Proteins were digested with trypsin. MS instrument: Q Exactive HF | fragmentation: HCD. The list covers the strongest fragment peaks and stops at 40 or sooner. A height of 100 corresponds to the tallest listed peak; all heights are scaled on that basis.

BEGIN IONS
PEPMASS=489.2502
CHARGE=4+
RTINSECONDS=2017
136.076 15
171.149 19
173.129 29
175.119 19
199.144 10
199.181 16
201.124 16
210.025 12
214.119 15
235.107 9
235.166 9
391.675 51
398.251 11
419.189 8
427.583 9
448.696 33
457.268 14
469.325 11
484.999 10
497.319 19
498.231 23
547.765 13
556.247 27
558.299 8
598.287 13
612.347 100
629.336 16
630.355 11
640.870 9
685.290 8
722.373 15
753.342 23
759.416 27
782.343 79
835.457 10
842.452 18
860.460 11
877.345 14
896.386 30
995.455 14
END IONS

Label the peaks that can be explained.
171.149 int VV-CO, 173.129 int TV-CO, 175.119 y1+, 199.144 int VV, 201.124 int TV, 214.119 int VN, 391.675 y6++, 398.251 b4+, 419.189 y3+, 448.696 y7++, 469.325 a5+, 484.999 parent-NH3++++, 497.319 b5+, 498.231 y8++, 547.765 y9++, 556.247 y4+, 598.287 y10++, 612.347 b6+, 685.290 y5+, 759.416 b7+, 782.343 y6+, 842.452 b8-H2O+, 860.460 b8+, 896.386 y7+, 995.455 y8+

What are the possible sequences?
LRAGVDFTVVNPEHDER (high)

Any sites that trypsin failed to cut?
The chain stayed uncut after R2, which makes 1.

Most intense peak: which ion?
m/z: 612.347 | Ion: b6+ | Description: the first 6 residues (LRAGVD), charge 1+

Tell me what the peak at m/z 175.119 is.
For m/z 175.119, the assignment is y1+: the last residue (R), charge 1+.

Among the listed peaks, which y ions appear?
y1, y3, y4, y5, y6, y7, y8, y9 and y10.